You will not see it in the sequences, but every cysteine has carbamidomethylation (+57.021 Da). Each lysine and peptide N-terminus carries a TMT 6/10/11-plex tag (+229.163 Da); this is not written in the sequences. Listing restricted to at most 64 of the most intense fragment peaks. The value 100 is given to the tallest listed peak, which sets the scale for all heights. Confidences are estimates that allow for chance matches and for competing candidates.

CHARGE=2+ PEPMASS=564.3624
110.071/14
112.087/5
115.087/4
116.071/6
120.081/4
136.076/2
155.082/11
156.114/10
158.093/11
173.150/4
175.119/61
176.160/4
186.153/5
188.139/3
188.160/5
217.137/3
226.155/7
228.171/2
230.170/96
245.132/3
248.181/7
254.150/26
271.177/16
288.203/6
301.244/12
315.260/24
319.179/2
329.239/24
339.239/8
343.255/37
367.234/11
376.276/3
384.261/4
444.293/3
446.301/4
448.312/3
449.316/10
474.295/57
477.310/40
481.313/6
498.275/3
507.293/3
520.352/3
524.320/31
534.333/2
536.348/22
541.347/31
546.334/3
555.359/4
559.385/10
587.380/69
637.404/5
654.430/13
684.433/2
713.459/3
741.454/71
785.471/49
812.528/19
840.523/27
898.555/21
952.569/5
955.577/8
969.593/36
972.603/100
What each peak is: y1 +R at 175.119, y2 +L at 288.203, y4 +GV at 444.293, y5 +P at 541.347, y5(2+) at 271.177, y6 +L at 654.430, y7 +M at 785.471, b1 +I at 343.255, b2 +M at 474.295, b3 +L at 587.380, b4 +P at 684.433, b5 +G at 741.454, b6 +V at 840.523, y1-17 at 158.093, y5-17 at 524.320, y6-17 at 637.404, a1 at 315.260, a2 at 446.301, a3 at 559.385, a5 at 713.459, a6 at 812.528, parent-18(2+) at 555.359, int(PG) at 155.082, int(ML-28) at 217.137, int(ML) at 245.132, int(PGV) at 254.150, int(LPGV) at 367.234, imm(R-17) at 112.087, cleaved tag at 230.170
Ranking:
#1 IMLPGVLR (99%)
Calculated monoisotopic mass: 1126.7099 Da | Intensity explained: 64% | Cleavages seen: 7 of 7 | Taxon: Homo sapiens | Observed mass: 1126.710 Da | Order not fixed by the main ion series: none

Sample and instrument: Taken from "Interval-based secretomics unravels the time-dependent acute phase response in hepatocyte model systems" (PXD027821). The sample was prepared from Homo sapiens. Sample conditions: material: secretome (cell culture supernatant). The digestion used trypsin. These spectra were measured on Q Exactive.